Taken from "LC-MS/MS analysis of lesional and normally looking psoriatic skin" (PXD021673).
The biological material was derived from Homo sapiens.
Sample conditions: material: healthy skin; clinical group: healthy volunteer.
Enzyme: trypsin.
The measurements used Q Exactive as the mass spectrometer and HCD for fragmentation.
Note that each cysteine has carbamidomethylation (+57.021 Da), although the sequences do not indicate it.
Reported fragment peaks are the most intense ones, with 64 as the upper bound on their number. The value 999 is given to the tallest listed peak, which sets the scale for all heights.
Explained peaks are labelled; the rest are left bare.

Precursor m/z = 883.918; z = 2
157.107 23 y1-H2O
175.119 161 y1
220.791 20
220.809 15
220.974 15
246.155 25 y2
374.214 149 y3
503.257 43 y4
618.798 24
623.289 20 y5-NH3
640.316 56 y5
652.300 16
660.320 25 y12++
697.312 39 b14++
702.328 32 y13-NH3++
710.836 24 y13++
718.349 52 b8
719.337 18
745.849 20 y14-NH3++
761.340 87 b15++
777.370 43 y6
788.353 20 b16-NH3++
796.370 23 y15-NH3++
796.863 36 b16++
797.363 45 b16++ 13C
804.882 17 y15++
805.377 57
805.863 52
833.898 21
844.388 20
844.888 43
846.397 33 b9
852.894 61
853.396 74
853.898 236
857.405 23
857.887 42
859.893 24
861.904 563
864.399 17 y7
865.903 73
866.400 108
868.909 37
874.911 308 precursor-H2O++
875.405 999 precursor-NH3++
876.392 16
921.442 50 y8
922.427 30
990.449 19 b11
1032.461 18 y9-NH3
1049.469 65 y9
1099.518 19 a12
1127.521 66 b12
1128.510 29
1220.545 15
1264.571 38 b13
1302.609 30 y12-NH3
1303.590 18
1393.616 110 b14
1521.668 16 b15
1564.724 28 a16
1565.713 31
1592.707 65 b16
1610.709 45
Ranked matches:
  TGTSTGGRQGSHHEQAR (99%)
Modified residues: none
Formula: C68H111N29O27
Bonds covered: 12 of 16
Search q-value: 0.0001
From protein: Filaggrin (FLG, P20930)
Organism: Homo sapiens
Residues the ladder does not order: T1-G2, T3-S4, G6-R8